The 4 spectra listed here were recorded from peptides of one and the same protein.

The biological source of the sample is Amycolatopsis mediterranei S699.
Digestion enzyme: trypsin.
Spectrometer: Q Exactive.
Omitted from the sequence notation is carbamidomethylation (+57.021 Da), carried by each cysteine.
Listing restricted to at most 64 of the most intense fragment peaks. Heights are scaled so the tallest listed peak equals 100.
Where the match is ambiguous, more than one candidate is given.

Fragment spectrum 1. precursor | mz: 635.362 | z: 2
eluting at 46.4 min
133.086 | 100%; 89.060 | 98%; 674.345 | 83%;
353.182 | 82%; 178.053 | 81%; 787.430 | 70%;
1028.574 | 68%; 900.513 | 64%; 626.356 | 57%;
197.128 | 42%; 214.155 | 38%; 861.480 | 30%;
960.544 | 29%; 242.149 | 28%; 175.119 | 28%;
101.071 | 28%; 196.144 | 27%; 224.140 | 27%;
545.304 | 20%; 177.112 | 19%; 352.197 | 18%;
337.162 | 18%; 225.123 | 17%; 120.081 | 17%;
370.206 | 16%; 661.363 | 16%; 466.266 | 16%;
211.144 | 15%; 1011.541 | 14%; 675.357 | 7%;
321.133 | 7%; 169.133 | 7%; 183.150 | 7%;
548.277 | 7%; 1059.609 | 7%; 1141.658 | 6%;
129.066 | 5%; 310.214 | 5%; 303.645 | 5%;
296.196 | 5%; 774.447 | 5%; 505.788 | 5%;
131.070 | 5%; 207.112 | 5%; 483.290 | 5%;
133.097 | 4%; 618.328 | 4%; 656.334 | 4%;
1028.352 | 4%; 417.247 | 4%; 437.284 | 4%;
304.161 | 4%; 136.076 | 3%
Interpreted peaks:
m/z 101.071: a1
m/z 175.119: y1
m/z 214.155: a2
m/z 224.140: b2-H2O
m/z 225.123: b2-NH3
m/z 242.149: b2
m/z 304.161: y2
m/z 352.197: b3-H2O
m/z 353.182: b3-NH3
m/z 370.206: b3
m/z 417.247: y3
m/z 466.266: b4-NH3
m/z 483.290: b4
m/z 505.788: y8-H2O^2+
m/z 545.304: y4
m/z 626.356: precursor-H2O^2+
m/z 656.334: y5-H2O
m/z 674.345: y5
m/z 787.430: y6
m/z 900.513: y7
m/z 1011.541: y8-NH3
m/z 1028.574: y8
m/z 1141.658: y9
Sequence: QLQLIEQLER
ID confidence: confident, 99%

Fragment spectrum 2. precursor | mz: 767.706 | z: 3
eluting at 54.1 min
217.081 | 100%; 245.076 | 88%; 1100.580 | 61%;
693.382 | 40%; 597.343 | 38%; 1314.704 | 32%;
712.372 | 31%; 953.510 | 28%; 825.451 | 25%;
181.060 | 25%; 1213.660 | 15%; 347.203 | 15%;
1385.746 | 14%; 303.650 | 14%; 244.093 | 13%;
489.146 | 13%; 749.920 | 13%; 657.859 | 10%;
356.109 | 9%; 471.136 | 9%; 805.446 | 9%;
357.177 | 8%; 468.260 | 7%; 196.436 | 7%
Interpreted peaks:
m/z 217.081: a2
m/z 244.093: internal DQ
m/z 245.076: b2
m/z 347.203: y3
m/z 356.109: b3-H2O
m/z 357.177: internal DQL
m/z 468.260: y8-H2O^2+
m/z 471.136: b4-H2O
m/z 489.146: b4
m/z 597.343: y5
m/z 657.859: y11^2+
m/z 693.382: y12^2+
m/z 712.372: y6
m/z 749.920: y13^2+
m/z 805.446: y14-NH3^2+
m/z 825.451: y7
m/z 953.510: y8
m/z 1100.580: y9
m/z 1213.660: y10
m/z 1314.704: y11
m/z 1385.746: y12
Sequence: DEEDADQLATLFQLDHLATR
ID confidence: confident, 99%

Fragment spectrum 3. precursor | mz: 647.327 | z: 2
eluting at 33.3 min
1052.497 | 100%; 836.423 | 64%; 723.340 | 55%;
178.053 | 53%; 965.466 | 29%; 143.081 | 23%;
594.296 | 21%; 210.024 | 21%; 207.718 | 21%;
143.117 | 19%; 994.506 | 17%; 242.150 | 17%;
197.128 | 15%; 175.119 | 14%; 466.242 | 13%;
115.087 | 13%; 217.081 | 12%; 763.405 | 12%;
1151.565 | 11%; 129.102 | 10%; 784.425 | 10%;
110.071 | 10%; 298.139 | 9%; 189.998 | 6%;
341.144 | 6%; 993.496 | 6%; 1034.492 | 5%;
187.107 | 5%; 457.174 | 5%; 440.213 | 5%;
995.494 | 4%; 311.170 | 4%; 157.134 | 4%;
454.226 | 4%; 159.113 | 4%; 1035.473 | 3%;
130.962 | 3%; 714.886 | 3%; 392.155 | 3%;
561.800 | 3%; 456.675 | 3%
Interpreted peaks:
m/z 115.087: a2
m/z 143.081: b2
m/z 159.113: internal VS-CO
m/z 175.119: y1
m/z 187.107: internal VS
m/z 217.081: internal SE
m/z 242.150: b3
m/z 311.170: b4-H2O
m/z 440.213: b5-H2O
m/z 466.242: y3
m/z 594.296: y4
m/z 723.340: y5
m/z 836.423: y6
m/z 965.466: y7
m/z 1034.492: y8-H2O
m/z 1035.473: y8-NH3
m/z 1052.497: y8
m/z 1151.565: y9
Sequence: AAVSEIEQYQR
ID confidence: confident, 99%

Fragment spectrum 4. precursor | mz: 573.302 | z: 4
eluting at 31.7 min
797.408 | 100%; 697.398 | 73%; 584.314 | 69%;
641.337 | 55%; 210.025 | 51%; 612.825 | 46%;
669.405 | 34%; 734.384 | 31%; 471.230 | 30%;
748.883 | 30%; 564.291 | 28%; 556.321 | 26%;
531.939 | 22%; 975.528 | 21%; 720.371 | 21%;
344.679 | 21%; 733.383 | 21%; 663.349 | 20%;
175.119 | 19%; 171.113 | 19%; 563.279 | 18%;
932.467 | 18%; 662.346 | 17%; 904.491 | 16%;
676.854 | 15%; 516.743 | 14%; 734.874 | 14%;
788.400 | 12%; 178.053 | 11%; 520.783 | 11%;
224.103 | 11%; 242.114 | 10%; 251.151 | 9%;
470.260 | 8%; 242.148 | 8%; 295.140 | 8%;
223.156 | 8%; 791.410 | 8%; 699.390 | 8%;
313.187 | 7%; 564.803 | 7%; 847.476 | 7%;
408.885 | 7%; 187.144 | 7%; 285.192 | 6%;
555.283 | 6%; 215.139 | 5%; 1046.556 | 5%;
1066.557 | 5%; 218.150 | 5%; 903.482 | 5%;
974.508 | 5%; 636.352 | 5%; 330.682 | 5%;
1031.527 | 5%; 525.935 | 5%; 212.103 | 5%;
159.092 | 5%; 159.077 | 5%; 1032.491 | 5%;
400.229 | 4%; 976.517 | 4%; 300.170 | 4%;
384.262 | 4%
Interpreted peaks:
m/z 159.077: internal SA
m/z 175.119: y1
m/z 224.103: internal PGS-H2O
m/z 242.114: internal PGS
m/z 242.148: y6^3+
m/z 400.229: y3
m/z 408.885: y12^3+
m/z 470.260: y9^2+
m/z 471.230: b4
m/z 520.783: y10^2+
m/z 531.939: y17^3+
m/z 556.321: a5
m/z 584.314: b5
m/z 612.825: y12^2+
m/z 636.352: y5-NH3
m/z 641.337: y13^2+
m/z 663.349: b21^3+
m/z 669.405: a6
m/z 676.854: y14^2+
m/z 697.398: b6
m/z 720.371: y15^2+
m/z 748.883: y16^2+
m/z 788.400: y17-H2O^2+
m/z 797.408: y17^2+
m/z 974.508: y20^2+
m/z 1066.557: b11
Sequence: RGEQLLPGSAGPSTGASAPRPQR
ID confidence: probable, 90%
Likely interfering peptide: VAAGLAVSTAER/2 at m/z 572.82, with b2 171.113, y5 563.279, y6 662.346, y7 733.383, y9 903.482

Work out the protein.
histidine kinase (RAM_12665, A0A9R0U7W1).

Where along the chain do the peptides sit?
QLQLIEQLER (435-444), DEEDADQLATLFQLDHLATR (445-464), AAVSEIEQYQR (496-506), RGEQLLPGSAGPSTGASAPRPQR (1270-1292).

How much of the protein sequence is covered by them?
64 of its 1329 residues (5%).